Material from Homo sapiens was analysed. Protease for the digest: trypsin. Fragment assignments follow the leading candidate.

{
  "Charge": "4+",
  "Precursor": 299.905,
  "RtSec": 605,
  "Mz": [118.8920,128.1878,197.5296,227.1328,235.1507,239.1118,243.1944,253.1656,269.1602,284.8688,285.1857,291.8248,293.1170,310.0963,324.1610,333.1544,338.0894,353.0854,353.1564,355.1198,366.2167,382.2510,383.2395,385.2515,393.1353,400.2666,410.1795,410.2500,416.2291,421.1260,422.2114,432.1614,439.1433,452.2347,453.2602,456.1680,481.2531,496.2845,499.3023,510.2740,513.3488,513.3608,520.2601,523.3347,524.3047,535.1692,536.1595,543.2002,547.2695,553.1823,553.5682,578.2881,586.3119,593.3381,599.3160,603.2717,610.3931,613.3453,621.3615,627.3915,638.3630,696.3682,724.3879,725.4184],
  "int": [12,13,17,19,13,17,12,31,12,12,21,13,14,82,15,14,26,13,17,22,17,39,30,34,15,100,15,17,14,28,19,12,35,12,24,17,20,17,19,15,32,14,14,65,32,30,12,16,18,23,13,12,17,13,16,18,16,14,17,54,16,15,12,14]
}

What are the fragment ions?
  400.27 y3
  513.35 y4
  627.39 y5
  355.12 b3
  456.17 b4
  383.24 y3-NH3
  510.27 y9-NH3(2+)
  553.18 b5-NH3
  353.16 int. HTN
  410.18 int. GHTN

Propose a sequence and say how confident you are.
- C[Carbamidomethyl]GHTNNLRPK: firm